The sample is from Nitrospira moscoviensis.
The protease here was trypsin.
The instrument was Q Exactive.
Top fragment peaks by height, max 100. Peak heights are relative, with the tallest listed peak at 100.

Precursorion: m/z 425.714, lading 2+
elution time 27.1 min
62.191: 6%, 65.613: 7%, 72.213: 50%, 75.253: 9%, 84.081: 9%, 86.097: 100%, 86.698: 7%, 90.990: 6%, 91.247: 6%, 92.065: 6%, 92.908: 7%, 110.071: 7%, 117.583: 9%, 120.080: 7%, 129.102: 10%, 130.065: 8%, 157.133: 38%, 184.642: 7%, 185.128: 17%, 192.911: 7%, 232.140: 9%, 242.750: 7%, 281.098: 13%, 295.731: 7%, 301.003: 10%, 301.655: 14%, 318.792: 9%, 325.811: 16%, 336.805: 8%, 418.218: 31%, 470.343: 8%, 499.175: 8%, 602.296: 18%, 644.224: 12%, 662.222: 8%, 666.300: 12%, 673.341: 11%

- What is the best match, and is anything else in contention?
  1. LATM[Oxidation]WGR, 95%

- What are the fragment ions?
  86.097: imm(L/I), 157.133: a2, 418.218: y3, 185.128: b2, 666.300: y5, 673.341: y6-CH4SO, 232.140: y2

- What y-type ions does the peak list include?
  y2, y3 and y5.

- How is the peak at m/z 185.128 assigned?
  For m/z 185.128, the assignment is b2: the first 2 residues (LA), charge 1+.

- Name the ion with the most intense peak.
  The peak at m/z 86.097 is imm(L/I): the immonium ion of leucine or isoleucine.

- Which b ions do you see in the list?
  b2.